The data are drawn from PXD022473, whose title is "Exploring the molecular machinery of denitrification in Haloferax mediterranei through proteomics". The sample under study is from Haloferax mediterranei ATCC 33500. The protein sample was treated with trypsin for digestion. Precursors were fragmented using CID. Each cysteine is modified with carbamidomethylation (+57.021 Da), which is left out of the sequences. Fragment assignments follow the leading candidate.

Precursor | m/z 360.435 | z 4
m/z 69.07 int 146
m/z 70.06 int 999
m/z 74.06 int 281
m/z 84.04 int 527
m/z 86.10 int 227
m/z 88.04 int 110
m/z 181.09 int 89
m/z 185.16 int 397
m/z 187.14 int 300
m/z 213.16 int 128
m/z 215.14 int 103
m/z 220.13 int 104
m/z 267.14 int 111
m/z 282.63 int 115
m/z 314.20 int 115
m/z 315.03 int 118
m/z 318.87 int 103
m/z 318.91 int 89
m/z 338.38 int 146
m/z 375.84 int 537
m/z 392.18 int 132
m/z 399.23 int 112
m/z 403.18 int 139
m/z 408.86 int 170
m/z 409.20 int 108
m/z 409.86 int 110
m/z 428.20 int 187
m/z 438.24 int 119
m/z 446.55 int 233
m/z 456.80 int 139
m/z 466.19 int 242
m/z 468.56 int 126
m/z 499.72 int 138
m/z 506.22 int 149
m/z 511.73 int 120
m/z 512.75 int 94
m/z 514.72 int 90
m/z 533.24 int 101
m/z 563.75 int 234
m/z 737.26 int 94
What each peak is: nothing assigned
Ranked matches: unassigned
Precursor neutral mass: 1437.711 Da